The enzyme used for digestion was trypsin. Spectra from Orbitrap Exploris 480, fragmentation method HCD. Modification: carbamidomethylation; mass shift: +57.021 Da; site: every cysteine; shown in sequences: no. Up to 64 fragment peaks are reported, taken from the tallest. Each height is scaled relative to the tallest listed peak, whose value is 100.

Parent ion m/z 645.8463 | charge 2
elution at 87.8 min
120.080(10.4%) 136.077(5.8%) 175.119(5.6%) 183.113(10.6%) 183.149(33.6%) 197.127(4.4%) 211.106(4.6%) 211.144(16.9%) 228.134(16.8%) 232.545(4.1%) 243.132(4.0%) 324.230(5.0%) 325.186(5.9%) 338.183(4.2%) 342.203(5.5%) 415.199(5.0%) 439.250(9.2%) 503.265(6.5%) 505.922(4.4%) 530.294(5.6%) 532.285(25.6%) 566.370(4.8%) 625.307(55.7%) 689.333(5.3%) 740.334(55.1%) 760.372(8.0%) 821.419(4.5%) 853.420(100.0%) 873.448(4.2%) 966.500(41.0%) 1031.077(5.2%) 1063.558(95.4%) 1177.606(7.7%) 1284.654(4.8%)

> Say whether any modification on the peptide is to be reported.
Negative.

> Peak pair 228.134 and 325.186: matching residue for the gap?
The spacing comes out at 97.052. That corresponds to proline (P), residue mass 97.053.

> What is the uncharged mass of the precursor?
Using (m/z − 1.00728) × 2, the mass is 1289.678 Da.

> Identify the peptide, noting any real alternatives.
INPLLDWTYR - high, 99%

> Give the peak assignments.
immonium Y at 136.077 | y(1) at 175.119 | PL-CO internal at 183.149 | b(2)-NH3 at 211.106 | PL internal at 211.144 | b(2) at 228.134 | PLL internal at 324.230 | b(3) at 325.186 | y(2) at 338.183 | LLD internal at 342.203 | LDW internal at 415.199 | y(8)^2+ at 532.285 | y(4) at 625.307 | y(5) at 740.334 | y(6) at 853.420 | y(7) at 966.500 | y(8) at 1063.558 | y(9) at 1177.606

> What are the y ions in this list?
y1, y2, y4, y5, y6, y7, y8 and y9.

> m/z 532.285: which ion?
m/z 532.285 is assigned as y(8)^2+, that is, the last 8 residues (PLLDWTYR), charge 2+.

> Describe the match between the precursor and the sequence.
Against the calculated m/z of 645.8457, the error is +0.9 ppm.